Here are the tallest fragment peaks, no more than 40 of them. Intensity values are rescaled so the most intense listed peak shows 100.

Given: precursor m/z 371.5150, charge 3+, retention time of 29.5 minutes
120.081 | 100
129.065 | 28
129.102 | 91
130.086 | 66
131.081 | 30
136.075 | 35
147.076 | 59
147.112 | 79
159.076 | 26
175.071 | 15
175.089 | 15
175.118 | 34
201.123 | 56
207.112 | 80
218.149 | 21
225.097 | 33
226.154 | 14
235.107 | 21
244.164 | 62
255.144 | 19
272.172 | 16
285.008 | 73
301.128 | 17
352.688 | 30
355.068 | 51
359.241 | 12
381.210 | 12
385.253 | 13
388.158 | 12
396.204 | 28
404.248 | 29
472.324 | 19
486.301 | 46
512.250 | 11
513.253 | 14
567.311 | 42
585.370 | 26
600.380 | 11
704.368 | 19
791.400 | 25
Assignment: SSFSHYSGLK 0.99
PTMs: none
Formula: C50H73N13O16
Precursor mass error: -6.0 ppm
Protein: SERPINE1 mRNA-binding protein 1 (Serbp1, Q9CY58)
Protein's organism: Mus musculus
Order not fixed by the main ion series: S7-L9
Fragment annotation: F immonium 120.081, y1-H2O 129.102, y1-NH3 130.086, Y immonium 136.075, a2 147.076, y1 147.112, b2 175.071, y6^2 352.688, int. SHY 388.158, y7^2 396.204, y4 404.248, y9^2 513.253, y5 567.311, y6 704.368, y7 791.400

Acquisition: Source organism: Mus musculus. Experimental condition: material: male germ cells; fraction: fraction 3. Protein cleavage by trypsin. Recorded with HCD fragmentation (instrument: Q Exactive HF).